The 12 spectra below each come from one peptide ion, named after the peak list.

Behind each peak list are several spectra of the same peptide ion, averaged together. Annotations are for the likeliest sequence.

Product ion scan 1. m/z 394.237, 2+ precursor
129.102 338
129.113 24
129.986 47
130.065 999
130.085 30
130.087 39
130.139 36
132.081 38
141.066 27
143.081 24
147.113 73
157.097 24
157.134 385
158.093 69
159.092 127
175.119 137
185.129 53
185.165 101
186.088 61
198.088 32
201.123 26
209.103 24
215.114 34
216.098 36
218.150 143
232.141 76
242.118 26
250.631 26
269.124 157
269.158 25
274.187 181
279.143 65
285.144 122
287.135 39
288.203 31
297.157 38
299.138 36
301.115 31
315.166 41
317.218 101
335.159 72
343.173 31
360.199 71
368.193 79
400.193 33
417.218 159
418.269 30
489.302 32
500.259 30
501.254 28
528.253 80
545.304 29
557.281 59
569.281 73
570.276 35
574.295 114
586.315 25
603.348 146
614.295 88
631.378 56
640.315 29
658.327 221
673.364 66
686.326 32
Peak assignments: 157.134: a2, 129.102: y1-H2O, 603.348: y6, 218.150: y2, 317.218: y3, 147.113: y1, 185.129: b2, 130.087: y1-NH3, 489.302: y5, 418.269: y4, 201.123: y2-NH3, 586.315: y6-NH3
ID: AINATVAK, 0.99

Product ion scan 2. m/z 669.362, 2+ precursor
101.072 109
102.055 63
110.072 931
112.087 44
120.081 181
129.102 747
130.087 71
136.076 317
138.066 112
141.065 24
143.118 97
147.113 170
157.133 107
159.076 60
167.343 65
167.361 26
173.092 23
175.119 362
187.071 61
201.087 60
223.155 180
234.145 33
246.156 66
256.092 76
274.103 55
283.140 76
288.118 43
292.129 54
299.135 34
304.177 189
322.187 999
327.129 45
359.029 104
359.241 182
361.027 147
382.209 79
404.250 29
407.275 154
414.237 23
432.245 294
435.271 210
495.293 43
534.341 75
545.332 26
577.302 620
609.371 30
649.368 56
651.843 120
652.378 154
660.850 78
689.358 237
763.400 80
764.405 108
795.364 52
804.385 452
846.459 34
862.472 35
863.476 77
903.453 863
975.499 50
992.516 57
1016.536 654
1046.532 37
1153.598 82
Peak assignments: 322.187: b3, 110.072: H immonium, 903.453: y8, 1016.536: y9, 577.302: y10++, 804.385: y7, 175.119: y1, 689.358: y6, 435.271: b4, 304.177: b3-H2O, 359.241: y3, 407.275: a4, 157.133: a2, 1153.598: y10, 382.209: b7++, 660.850: precursor-NH3++, 534.341: b5, 246.156: y2, 649.368: b6, 112.087: R-NH3 immonium
ID: ALHLVDNTDIAR, 0.99
Species: Escherichia coli

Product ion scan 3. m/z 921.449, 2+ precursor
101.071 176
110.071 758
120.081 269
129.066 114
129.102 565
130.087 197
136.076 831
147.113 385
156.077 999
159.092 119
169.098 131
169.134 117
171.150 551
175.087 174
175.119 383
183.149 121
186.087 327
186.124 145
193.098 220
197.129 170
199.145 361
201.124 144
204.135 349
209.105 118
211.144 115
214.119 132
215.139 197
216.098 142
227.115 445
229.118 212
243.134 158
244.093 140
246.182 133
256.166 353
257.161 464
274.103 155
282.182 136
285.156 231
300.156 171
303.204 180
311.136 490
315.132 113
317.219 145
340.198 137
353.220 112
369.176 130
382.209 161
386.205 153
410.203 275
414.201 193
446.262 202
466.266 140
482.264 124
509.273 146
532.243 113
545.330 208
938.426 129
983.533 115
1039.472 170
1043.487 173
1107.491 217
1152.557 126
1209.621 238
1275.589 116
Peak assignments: 136.076: Y immonium, 129.102: y1-H2O, 257.161: a4, 147.113: y1, 204.135: y2, 186.087: b3, 285.156: b4, 130.087: y1-NH3, 414.201: b5, 303.204: y3, 101.071: a2, 1039.472: y10, 274.103: int. TGD, 386.205: a5, 509.273: b6-H2O, 186.124: y2-H2O, 466.266: y4, 244.093: int. GDA, 214.119: int. GGV, 938.426: y9, 1152.557: y11, 129.066: b2
ID: AGGVELYLTGDANDYVGK, 0.99
Species: Escherichia coli

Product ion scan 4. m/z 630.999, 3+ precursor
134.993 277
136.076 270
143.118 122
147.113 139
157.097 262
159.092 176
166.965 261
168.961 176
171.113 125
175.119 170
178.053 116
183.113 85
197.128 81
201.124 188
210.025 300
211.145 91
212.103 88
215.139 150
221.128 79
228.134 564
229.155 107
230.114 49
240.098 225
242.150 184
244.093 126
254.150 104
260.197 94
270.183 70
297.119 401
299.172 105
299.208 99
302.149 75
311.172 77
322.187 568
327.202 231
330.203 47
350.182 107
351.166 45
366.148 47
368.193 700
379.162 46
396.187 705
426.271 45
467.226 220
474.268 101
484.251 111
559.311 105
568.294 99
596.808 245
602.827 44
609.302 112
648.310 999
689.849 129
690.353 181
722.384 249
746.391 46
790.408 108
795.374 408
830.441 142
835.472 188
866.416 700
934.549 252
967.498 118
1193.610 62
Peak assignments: 596.808: y13++, 242.150: b3, 690.353: y14++ 13C, 159.092: W immonium, 830.441: y9, 147.113: y1, 689.849: y14++, 967.498: y10, 484.251: y10++, 350.182: y7-NH3++, 568.294: y12++, 260.197: y2, 746.391: y15++
ID: AGIASLWGPAHGGANEAALK, 0.90
Species: Escherichia coli

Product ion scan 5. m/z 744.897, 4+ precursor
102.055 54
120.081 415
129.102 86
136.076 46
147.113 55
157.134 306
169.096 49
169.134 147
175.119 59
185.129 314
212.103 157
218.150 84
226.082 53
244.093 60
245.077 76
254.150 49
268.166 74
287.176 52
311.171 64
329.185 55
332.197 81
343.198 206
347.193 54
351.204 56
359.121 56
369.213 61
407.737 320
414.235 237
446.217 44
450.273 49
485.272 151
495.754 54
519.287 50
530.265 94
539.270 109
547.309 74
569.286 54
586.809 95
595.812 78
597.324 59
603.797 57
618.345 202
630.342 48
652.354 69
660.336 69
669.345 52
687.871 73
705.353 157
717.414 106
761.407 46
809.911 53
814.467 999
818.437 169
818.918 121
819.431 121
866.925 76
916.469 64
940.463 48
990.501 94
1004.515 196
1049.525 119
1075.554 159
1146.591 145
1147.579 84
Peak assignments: 814.467: y8, 120.081: F immonium, 407.737: y8++, 185.129: b2, 157.134: a2, 618.345: y6, 717.414: y7, 129.102: y1-H2O, 218.150: y2, 332.197: b3, 245.077: int. DE, 547.309: y5, 268.166: int. PVA, 311.171: int. NVP, 369.213: int. PVAT, 244.093: int. EN, 597.324: int. PVATVE, 359.121: int. DEN, 329.185: y3-H2O, 147.113: y1, 102.055: E immonium, 347.193: y3, 226.082: int. EN-H2O, 169.096: int. PA, 761.407: b16++
ID: AIFPAGGATGEHLVSLLADENVPVATVEAK, 0.90
Species: Escherichia coli

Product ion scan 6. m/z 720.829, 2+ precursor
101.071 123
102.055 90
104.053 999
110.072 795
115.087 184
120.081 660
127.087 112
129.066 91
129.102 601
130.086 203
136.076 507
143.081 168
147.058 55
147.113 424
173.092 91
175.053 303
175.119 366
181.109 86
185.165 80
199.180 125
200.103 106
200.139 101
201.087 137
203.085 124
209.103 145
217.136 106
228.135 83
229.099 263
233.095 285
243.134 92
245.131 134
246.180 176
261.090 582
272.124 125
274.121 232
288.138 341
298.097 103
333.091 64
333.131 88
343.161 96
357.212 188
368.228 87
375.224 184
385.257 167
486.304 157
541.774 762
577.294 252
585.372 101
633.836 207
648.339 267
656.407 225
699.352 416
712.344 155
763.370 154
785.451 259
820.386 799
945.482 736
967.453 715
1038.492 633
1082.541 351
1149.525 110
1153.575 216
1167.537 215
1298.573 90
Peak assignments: 104.053: M immonium, 820.386: y7, 967.453: y8, 120.081: F immonium, 1038.492: y9, 129.102: y1-H2O, 147.113: y1, 648.339: y5, 274.121: b3, 1167.537: y10, 130.086: y1-NH3, 357.212: y3-H2O, 375.224: y3, 115.087: a2, 246.180: y2, 143.081: b2, 763.370: y6, 1149.525: y10-H2O, 102.055: E immonium, 1298.573: y11, 333.091: int. GDC[+57.0215]
ID: AAMEAFGDC[+57.0215]IEVK, 0.99
Species: Escherichia coli

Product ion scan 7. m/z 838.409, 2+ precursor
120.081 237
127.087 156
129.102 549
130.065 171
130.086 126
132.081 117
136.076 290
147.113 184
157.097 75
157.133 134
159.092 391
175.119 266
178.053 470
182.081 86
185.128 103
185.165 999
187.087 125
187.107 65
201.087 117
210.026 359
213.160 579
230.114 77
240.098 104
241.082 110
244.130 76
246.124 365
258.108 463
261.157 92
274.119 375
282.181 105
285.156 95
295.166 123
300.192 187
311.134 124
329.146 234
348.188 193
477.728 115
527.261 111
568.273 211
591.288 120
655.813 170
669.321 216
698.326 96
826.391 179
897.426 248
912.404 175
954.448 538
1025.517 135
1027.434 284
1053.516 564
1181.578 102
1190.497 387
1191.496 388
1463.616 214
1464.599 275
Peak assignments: 1053.516: b12, 954.448: b11, 136.076: Y immonium, 897.426: b10, 329.146: int. QEA, 348.188: y3-H2O, 826.391: b9, 655.813: b14++, 1025.517: a12, 311.134: int. QEA-H2O, 295.166: y2, 591.288: b13++, 477.728: b11++, 527.261: b12++, 1181.578: b13, 698.326: b7, 285.156: int. GVQ, 182.081: y1
ID: AMTGHSLGAAGVQEAIY, 0.99
Species: Escherichia coli

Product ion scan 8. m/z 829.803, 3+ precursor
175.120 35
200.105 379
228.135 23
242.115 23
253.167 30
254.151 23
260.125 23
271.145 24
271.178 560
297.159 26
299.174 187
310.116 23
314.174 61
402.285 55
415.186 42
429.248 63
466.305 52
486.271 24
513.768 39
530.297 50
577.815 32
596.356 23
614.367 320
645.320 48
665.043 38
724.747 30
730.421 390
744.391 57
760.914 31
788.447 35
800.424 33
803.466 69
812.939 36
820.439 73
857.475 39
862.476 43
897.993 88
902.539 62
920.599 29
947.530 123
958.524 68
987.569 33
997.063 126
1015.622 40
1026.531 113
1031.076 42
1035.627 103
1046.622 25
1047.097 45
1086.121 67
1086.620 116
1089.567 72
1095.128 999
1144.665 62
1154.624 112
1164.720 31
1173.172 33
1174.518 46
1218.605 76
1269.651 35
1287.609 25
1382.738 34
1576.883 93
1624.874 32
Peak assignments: 1095.128: y20++, 271.178: a4, 200.105: b3, 614.367: y5, 299.174: b4, 997.063: y18++, 947.530: y17++, 1086.620: y20-NH3++, 1026.531: y9, 1154.624: y10, 897.993: y16++, 1086.121: y20-H2O++, 1144.665: y21++, 402.285: y3, 466.305: int. PVVVA, 862.476: y15++, 513.768: y9++, 812.939: y14++, 1269.651: y11, 1382.738: y12, 800.424: y7, 1173.172: y22++, 577.815: y10++, 1624.874: y14, 228.135: int. AGV, 596.356: y5-H2O, 254.151: int. GVP
ID: AAGVPVVVAVNKIDKPEADPDRVK, 0.99

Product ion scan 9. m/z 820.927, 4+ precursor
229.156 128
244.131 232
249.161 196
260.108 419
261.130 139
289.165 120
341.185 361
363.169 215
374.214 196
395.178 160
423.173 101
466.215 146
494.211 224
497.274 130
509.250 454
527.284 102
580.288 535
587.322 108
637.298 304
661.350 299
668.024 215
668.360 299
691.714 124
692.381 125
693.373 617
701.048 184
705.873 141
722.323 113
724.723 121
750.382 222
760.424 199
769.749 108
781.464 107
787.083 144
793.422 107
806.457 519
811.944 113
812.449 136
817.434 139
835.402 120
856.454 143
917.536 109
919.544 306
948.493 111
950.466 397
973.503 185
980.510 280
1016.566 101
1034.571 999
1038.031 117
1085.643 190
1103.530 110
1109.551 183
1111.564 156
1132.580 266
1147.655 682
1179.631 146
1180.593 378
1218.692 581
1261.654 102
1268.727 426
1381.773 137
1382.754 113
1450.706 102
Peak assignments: 1180.593: y11, 661.350: y6, 668.360: b20+++ 13C, 980.510: y9, 668.024: b20+++, 760.424: y7, 701.048: b21+++, 1109.551: y10, 1179.631: b24++, 705.873: b14++, 1381.773: y27-H2O++, 812.449: b16++ 13C, 724.723: b22+++, 811.944: b16++, 587.322: b17+++, 1450.706: y14, 1261.654: y12-H2O
ID: AGDKEEAIRQVAAALVHAGNVAEGYVNGMLAR, 0.90

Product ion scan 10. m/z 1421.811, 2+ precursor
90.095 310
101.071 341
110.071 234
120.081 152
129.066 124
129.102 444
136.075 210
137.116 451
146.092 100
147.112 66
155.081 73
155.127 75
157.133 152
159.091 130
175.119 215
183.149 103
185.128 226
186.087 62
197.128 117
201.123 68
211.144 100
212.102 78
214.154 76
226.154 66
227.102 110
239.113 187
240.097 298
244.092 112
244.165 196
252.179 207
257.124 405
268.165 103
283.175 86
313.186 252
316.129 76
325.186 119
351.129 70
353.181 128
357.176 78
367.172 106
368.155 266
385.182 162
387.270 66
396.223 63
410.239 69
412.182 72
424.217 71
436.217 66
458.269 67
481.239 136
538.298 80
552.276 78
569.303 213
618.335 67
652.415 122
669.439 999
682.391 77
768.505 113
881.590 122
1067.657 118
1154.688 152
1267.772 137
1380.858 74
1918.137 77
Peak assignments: 669.439: y6, 101.071: Q immonium, 313.186: b3, 185.128: b2, 175.119: y1, 569.303: b5, 385.182: int. QQQ, 157.133: a2, 1154.688: y11, 1267.772: y12, 652.415: y6-NH3, 881.590: y8, 325.186: int. NPL, 1067.657: y10, 768.505: y7, 283.175: int. PGK, 538.298: int. PLAQQ, 552.276: b5-NH3, 357.176: int. IEN, 1918.137: y18, 682.391: b6, 1380.858: y13, 424.217: b4-NH3, 410.239: int. PLAQ, 387.270: y3, 396.223: int. NPLA
ID: AIQQQIENPLAQQILSGELVPGKVIR, 0.99
Species: Escherichia coli

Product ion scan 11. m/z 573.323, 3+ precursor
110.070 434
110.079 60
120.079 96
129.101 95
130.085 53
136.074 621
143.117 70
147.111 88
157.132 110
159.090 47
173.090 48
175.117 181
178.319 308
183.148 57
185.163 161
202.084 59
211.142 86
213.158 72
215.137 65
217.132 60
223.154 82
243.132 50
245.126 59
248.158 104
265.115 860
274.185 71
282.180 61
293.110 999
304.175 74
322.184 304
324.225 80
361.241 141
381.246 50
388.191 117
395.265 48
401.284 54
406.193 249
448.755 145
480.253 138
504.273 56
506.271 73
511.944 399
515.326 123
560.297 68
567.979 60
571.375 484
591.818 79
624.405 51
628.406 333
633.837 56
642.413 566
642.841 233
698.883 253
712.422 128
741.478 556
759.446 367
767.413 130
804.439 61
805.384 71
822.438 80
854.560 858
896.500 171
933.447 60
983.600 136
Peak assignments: 110.070: H immonium, 511.944: y13+++, 759.446: y6, 628.406: y5, 322.184: b3, 698.883: y12++, 175.117: y1, 896.500: y7, 448.755: y7++, 480.253: b9++, 767.413: y13++, 515.326: y4, 157.132: a2, 822.438: b8, 591.818: y10++, 304.175: b3-H2O, 504.273: y8-NH3++, 401.284: y3
ID: ALHLTGTQHMLNLLR, 0.99
Species: Escherichia coli

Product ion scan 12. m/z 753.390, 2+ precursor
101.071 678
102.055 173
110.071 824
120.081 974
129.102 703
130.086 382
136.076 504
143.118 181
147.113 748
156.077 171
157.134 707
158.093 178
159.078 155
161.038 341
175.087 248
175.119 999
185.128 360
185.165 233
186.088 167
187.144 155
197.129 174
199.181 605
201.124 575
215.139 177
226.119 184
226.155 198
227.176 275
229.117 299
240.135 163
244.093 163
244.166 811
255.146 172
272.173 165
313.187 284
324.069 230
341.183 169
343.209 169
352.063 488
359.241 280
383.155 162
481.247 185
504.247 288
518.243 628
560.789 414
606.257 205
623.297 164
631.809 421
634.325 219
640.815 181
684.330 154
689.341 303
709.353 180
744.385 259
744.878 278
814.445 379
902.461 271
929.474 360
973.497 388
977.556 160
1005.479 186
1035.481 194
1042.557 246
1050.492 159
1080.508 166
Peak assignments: 244.166: y2, 147.113: y1, 157.134: a2, 129.102: y1-H2O, 101.071: Q immonium, 130.086: y1-NH3, 185.128: b2, 313.187: b3, 744.878: precursor-NH3++, 744.385: precursor-H2O++, 226.155: y2-H2O, 1035.481: b10, 1005.479: y9-H2O, 709.353: y13-NH3++, 341.183: y3-NH3, 1080.508: y10
ID: ALQLGIEASNINPK plus a potassium ion in place of a proton (+37.956 Da), site not determined, 0.90
Species: Escherichia coli

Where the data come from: Biological source: Escherichia coli. The data were collected using HCD fragmentation.